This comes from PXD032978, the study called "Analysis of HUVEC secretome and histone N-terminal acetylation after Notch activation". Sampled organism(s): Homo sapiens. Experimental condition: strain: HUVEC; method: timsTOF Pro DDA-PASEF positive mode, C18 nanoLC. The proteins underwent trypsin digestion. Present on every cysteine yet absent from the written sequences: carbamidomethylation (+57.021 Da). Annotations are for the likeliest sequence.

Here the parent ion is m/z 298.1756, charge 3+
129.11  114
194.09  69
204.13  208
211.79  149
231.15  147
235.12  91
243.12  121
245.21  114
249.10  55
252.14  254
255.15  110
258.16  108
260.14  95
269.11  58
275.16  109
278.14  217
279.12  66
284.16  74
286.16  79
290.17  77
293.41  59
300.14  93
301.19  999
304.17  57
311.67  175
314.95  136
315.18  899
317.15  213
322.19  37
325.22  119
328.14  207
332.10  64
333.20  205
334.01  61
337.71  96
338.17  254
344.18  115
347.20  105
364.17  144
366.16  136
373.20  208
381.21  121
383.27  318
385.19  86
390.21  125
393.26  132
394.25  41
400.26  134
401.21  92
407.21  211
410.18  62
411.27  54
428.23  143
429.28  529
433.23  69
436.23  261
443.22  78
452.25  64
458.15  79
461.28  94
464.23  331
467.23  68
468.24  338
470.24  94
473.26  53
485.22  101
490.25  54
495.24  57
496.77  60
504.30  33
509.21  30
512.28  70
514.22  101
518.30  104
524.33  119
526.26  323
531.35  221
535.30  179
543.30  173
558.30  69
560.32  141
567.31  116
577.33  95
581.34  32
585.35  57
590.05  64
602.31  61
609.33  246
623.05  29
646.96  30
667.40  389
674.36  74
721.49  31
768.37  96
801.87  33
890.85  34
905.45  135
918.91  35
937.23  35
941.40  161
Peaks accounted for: 204.13 = y2+, 284.16 = y3-NH3+, 301.19 = y3+, 315.18 = b3-H2O+, 333.20 = b3+, 411.27 = y4-H2O+, 429.28 = y4+, 464.23 = b4+, 543.30 = y5-NH3+, 560.32 = y5+
Proposed peptides:
1. GKFMKPGK, probability 0.95
PTMs: none
Formula: C41H69N11O9S
Precursor error: +5.5 ppm
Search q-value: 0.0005
Protein: Large ribosomal subunit protein eL27 (RPL27, P61353)
Protein positions: 2-9
Species: Homo sapiens
Measured neutral mass: 891.505 Da